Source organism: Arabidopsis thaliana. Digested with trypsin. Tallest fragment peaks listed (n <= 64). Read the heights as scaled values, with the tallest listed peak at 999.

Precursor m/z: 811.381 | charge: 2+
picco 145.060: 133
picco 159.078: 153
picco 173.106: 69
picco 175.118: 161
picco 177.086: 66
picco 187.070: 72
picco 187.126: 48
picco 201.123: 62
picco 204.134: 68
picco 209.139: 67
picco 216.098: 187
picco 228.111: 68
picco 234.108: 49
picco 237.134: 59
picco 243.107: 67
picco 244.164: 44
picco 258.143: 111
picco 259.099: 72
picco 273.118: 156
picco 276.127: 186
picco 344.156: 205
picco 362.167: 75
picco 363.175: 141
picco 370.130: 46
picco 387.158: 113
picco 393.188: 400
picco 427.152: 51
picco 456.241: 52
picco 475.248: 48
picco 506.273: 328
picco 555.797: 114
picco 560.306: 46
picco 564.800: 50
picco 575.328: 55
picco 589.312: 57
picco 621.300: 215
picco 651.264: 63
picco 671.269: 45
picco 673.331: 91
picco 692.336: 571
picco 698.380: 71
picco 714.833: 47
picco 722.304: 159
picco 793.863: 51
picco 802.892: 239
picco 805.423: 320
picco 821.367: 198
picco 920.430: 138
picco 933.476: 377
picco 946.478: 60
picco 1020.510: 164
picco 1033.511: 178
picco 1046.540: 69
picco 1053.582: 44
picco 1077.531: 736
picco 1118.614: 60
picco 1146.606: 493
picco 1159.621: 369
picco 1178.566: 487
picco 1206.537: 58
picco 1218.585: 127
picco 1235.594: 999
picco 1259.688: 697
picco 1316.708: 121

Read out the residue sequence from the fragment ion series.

The neutral mass is 1620.747 Da for the 2+ precursor at m/z 811.381.

y fragments, read from the C-terminus, starting with one water and one proton (19.018):
y1 175.118: +156.100 = R
y3 393.188: +218.070 = perhaps A + M(+15.99), or M + S (order unknown)
y4 506.273: +113.085 = L/I
y5 621.300: +115.027 = D
y6 692.336: +71.036 = A
y7 805.423: +113.087 = L/I
y8 933.476: +128.053 = Q
y9 1020.510: +87.034 = S
y10 1077.531: +57.021 = G
y11 1178.566: +101.035 = T
y12 1235.594: +57.028 = G
Subtracting the last y ion from MH+: 386.16 = an unresolved gap

In the b series, reading runs from the N-terminus and begins at a proton (1.007):
b2 145.060: +144.053 = perhaps G + S (order unknown)
b3 259.099: +114.039 = N
b4 387.158: +128.059 = Q

From these steps alone: [144.053 Da]NQGTGSQLADL[218.070 Da]R. Any L could be I.

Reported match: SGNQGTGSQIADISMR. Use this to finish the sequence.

SG accounts for the 144.053 gap (calc. 144.053).
SM accounts for the 218.070 gap (calc. 218.073).
Calculated mass 1620.753 Da; observed 1620.747 Da.

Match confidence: almost certain, 99%
Fragment matches:
y1 175.118
y3 393.188
y4 506.273
y5 621.300
y6 692.336
y7 805.423
y8 933.476
y9 1020.510
y10 1077.531
y11 1178.566
y12 1235.594
b2 145.060
b3 259.099
b4 387.158
y12-NH3 1218.585
y13-H2O++ 673.331
b4-NH3 370.130
b5-NH3 427.152
b8-H2O 671.269
int(AD) 187.070
int(IS) 201.123
int(SQ) 216.098
int(NQ) 243.107
int(GSQ) 273.118
int(QGTG) 344.156